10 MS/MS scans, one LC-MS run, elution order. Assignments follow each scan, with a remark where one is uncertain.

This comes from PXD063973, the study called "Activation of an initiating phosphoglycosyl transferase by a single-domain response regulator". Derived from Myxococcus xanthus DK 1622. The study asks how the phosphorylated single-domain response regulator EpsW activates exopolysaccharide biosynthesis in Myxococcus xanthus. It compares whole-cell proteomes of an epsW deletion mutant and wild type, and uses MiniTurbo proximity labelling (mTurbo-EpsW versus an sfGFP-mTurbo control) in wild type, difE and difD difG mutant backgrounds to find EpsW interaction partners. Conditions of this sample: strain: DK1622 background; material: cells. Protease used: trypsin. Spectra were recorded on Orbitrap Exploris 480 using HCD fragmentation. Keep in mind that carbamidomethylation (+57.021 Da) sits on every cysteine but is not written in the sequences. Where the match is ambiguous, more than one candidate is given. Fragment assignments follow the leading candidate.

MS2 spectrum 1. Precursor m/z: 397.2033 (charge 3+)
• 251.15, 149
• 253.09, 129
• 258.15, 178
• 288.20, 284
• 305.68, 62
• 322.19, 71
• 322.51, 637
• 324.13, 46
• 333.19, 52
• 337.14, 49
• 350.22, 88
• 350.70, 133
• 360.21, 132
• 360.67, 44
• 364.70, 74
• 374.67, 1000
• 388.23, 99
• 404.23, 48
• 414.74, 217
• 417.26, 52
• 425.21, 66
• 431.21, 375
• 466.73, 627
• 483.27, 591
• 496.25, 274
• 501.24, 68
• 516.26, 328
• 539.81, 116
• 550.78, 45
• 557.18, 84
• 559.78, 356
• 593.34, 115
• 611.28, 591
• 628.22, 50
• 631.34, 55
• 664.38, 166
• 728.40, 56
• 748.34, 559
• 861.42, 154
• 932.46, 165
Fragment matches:
- 425.21: y3
- 496.25: y4
- 611.28: y5
- 748.34: y6
- 374.67: y6 2+
- 861.42: y7
- 431.21: y7 2+
- 932.46: y8
- 466.73: y8 2+
- 559.78: y10 2+
- 258.15: b3
- 550.78: y10-H2O 2+
- 251.15: int LH
- 253.09: int HD
- 322.19: int ALH
- 324.13: int HDA
Putative peptide: ASVALHDASYR
Chance of being right: 99%
PTMs: none
Residues the ladder does not order: S2-V3, S9-R11

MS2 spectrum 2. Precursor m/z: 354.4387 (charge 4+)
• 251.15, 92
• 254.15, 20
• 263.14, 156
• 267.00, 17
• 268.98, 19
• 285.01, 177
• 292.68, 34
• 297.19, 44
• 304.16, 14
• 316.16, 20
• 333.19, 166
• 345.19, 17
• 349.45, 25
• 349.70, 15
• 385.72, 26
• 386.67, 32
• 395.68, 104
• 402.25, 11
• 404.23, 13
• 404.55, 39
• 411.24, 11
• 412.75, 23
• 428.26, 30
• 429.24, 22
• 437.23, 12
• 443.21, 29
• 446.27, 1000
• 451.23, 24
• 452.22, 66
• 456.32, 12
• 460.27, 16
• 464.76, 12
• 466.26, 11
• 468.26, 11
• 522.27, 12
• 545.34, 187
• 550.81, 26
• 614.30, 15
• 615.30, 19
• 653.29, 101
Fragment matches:
- 460.27: y4
- 412.75: y7 2+
- 550.81: y9 2+
- 468.26: y8-H2O 2+
Putative peptide: ADQFEHKVELAK
Chance of being right: 90%
PTMs: none
Residues the ladder does not order: A1-Q3, F4-E5, H6-V8, E9-K12

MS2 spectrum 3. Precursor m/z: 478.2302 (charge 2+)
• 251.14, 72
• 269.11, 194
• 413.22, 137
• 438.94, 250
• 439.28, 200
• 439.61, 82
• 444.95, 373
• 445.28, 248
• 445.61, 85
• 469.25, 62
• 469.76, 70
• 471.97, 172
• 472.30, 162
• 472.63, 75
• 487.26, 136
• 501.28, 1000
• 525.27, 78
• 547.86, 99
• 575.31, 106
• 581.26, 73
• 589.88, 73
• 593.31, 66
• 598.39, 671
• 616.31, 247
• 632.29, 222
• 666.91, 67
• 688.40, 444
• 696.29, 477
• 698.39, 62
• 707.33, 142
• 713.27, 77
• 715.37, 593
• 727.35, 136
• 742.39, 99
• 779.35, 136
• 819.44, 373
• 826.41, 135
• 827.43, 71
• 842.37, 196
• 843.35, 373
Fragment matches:
- 525.27: y5
- 727.35: y7
- 842.37: y8
Putative peptide: IDAMYAGSK
Chance of being right: 90%
PTMs: none
Residues the ladder does not order: A3-M4, Y5-K9

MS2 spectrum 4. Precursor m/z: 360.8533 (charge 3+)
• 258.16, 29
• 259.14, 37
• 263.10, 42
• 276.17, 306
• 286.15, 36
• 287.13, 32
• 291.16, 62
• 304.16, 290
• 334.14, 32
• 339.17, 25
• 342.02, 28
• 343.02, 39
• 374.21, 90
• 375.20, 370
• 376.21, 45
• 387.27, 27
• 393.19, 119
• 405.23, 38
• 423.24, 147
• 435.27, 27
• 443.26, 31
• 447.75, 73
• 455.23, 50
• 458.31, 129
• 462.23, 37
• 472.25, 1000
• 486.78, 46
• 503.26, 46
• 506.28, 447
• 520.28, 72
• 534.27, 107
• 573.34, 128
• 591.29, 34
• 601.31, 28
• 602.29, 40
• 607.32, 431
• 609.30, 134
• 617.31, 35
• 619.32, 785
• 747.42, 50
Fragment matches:
- 304.16: y2
- 375.20: y3
- 472.25: y4
- 619.32: y5
- 747.42: y6
- 374.21: y6 2+
- 447.75: y7 2+
- 334.14: b3
- 462.23: b4
- 609.30: b5
- 286.15: y2-H2O
- 287.13: y2-NH3
- 455.23: y4-NH3
- 601.31: y5-H2O
- 602.29: y5-NH3
- 503.26: y8-H2O 2+
- 591.29: b5-H2O
- 276.17: int FK
- 423.24: int FKF
Putative peptide: GEFKFPAER
Chance of being right: 99%
PTMs: none
Residues the ladder does not order: G1-E2, E8-R9

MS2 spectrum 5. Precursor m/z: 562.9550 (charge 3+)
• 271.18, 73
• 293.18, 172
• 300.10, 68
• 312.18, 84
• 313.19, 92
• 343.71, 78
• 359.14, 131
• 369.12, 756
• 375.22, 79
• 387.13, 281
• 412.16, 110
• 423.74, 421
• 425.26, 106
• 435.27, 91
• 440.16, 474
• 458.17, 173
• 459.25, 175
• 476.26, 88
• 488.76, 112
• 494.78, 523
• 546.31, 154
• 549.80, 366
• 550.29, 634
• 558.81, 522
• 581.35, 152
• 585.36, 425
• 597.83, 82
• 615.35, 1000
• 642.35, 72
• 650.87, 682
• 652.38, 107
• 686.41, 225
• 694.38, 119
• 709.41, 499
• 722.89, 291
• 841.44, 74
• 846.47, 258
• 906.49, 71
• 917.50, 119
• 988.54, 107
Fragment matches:
- 312.18: y2
- 425.26: y3
- 581.35: y5
- 652.38: y6
- 709.41: y7
- 846.47: y8
- 423.74: y8 2+
- 917.50: y9
- 459.25: y9 2+
- 988.54: y10
- 494.78: y10 2+
- 558.81: y11 2+
- 615.35: y12 2+
- 650.87: y13 2+
- 694.38: y14 2+
- 722.89: y15 2+
- 300.10: b3
- 387.13: b4
- 458.17: b5
- 550.29: y11-NH3 2+
- 642.35: y13-NH3 2+
- 369.12: b4-H2O
- 440.16: b5-H2O
- 359.14: a4
- 313.19: int ALQ
Putative peptide: [-17.0265]-QMGSALQAAHGAGVIHR
Chance of being right: 99%
PTMs: cyclisation to pyroglutamate on the N-terminus
Residues the ladder does not order: Q1-M2, G13-V14, H16-R17

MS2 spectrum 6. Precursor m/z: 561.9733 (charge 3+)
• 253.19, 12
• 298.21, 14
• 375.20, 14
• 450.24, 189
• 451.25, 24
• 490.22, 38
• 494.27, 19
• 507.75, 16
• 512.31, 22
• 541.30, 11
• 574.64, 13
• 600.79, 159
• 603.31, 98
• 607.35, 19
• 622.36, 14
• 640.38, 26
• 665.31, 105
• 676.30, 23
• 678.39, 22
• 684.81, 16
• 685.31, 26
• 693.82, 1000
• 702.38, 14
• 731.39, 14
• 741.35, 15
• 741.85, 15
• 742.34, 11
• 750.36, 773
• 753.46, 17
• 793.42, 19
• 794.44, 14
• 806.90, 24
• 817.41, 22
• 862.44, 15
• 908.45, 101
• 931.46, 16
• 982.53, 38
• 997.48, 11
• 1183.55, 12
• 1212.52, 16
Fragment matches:
- 375.20: y3
- 490.22: y4
- 603.31: y5
- 702.38: y6
- 817.41: y7
- 931.46: y8
- 512.31: b5
- 640.38: b6
- 753.46: b7
- 982.53: b9
- 541.30: b10 2+
Putative peptide: KGQVVQLNDVLDEAR
Chance of being right: 90%
PTMs: none
Residues the ladder does not order: K1-V5, E13-R15

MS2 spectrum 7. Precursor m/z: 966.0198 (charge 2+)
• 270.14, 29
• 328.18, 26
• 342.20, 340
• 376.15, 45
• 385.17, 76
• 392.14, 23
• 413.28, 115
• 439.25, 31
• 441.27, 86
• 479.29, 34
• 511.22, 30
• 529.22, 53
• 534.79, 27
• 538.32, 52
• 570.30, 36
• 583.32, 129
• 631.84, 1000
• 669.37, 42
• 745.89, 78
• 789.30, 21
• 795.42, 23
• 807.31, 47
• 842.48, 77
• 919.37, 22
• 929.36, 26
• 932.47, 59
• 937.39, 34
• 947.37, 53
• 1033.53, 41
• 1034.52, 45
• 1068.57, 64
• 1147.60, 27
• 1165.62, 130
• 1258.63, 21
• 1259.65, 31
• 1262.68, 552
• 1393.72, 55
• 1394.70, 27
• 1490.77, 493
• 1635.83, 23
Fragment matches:
- 842.48: y8
- 1068.57: y10
- 534.79: y10 2+
- 1165.62: y11
- 583.32: y11 2+
- 1262.68: y12
- 631.84: y12 2+
- 1393.72: y13
- 1490.77: y14
- 745.89: y14 2+
- 795.42: y15 2+
- 342.20: b3
- 441.27: b4
- 538.32: b5
- 669.37: b6
- 413.28: a4
- 328.18: int LDV
Putative peptide: LLDVPMPPPEPVSSPSLR
Chance of being right: 90%
PTMs: none
Residues the ladder does not order: L1-D3, P9-E10, P11-R18

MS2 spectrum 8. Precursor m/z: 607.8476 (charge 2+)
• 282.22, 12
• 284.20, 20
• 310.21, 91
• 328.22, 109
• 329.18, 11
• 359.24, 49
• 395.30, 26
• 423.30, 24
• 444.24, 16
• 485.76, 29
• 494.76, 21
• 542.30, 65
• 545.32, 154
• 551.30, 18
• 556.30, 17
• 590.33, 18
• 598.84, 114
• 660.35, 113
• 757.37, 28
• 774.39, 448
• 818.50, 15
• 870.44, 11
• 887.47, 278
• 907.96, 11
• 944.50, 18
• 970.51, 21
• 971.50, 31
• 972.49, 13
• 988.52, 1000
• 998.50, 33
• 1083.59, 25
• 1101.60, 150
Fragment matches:
- 359.24: y3
- 545.32: y4
- 660.35: y5
- 774.39: y6
- 887.47: y7
- 444.24: y7 2+
- 988.52: y8
- 494.76: y8 2+
- 1101.60: y9
- 551.30: y9 2+
- 328.22: b3
- 757.37: y6-NH3
- 870.44: y7-NH3
- 970.51: y8-H2O
- 971.50: y8-NH3
- 485.76: y8-H2O 2+
- 1083.59: y9-H2O
- 542.30: y9-H2O 2+
- 310.21: b3-H2O
- 423.30: b4-H2O
- 598.84: precursor-H2O 2+
- 329.18: int TLN
Putative peptide: ILTLNDWIAR
Chance of being right: 99%
PTMs: none
Residues the ladder does not order: I8-R10

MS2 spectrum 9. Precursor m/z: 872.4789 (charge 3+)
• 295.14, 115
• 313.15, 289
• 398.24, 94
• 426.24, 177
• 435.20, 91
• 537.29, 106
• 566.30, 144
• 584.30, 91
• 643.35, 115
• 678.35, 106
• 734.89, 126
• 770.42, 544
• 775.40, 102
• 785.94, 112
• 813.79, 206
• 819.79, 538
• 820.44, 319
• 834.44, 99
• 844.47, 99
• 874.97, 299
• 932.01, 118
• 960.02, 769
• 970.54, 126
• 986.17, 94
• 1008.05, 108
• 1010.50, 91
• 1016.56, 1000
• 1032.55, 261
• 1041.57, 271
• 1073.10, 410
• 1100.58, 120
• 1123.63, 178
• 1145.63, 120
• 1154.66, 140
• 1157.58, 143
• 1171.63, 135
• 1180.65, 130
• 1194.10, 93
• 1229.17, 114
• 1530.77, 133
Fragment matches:
- 770.42: y7
- 970.54: y9
- 1041.57: y10
- 1154.66: y11
- 874.97: y17 2+
- 960.02: y19 2+
- 1016.56: y20 2+
- 1073.10: y21 2+
- 1123.63: y22 2+
- 1180.65: y23 2+
- 1229.17: y24 2+
- 819.79: y24 3+
- 584.30: b6
- 426.24: y8-H2O 2+
- 1008.05: y20-NH3 2+
- 566.30: b6-H2O
- 295.14: int PNT-H2O
- 313.15: int PNT
Putative peptide: SAPNTIIGLGALTDHIATVPQLDAAR
Chance of being right: 90%
PTMs: none
Residues the ladder does not order: S1-A2, G8-L9, G10-H15, T18-V19, P20-R26

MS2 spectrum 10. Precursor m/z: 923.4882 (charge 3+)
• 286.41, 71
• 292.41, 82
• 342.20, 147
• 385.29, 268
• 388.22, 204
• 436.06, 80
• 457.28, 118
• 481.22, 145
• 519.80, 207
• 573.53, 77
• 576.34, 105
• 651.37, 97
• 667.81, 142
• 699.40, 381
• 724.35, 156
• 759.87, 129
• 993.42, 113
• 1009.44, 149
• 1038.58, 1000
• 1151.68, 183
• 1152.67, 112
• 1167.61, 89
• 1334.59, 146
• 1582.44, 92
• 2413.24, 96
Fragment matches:
- 388.22: y4
- 699.40: y7
- 1038.58: y10
- 519.80: y10 2+
- 1151.68: y11
- 576.34: y11 2+
- 342.20: b3
- 1009.44: b8
- 1334.59: b11
- 651.37: int PELPLT
Putative peptide: EVLPEYMM[+15.9949]PEVIAVLPELPLTPSGK
Chance of being right: 45%
Other candidates: EVLPEYM[+15.9949]MPEVIAVLPELPLTPSGK - 45%
The peaks do not settle the modification site.